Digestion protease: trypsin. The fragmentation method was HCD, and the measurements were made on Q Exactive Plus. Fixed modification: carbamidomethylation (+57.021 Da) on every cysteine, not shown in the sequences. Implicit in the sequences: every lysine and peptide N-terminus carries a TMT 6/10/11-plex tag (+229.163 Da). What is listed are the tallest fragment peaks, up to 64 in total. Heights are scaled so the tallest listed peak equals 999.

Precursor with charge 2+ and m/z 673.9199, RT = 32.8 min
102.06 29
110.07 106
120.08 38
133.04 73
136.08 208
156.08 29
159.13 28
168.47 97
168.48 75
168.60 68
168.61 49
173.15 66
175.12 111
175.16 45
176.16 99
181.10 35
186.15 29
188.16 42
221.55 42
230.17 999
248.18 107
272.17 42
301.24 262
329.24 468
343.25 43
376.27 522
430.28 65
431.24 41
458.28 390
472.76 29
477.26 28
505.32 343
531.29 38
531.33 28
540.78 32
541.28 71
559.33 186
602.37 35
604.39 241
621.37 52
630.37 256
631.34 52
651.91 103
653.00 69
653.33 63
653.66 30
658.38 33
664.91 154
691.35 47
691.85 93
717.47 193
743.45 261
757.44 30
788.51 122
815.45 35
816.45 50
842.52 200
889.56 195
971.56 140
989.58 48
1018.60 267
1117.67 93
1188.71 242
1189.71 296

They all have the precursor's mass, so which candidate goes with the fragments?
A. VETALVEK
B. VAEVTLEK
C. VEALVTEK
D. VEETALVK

Answer: A
Ion matches (b and y): 14 for A, 6 for B, 8 for C and 6 for D.

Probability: 0.99
Interpreted peaks: 102.06 immonium E | 230.17 cleaved tag | 301.24 a1 | 329.24 b1 | 376.27 y1 | 430.28 a2 | 458.28 b2 | 505.32 y2 | 531.33 a3 | 559.33 b3 | 602.37 a4 | 604.39 y3 | 630.37 b4 | 664.91 prec-H2O^2+ | 717.47 y4 | 743.45 b5 | 788.51 y5 | 842.52 b6 | 889.56 y6 | 971.56 b7 | 1018.60 y7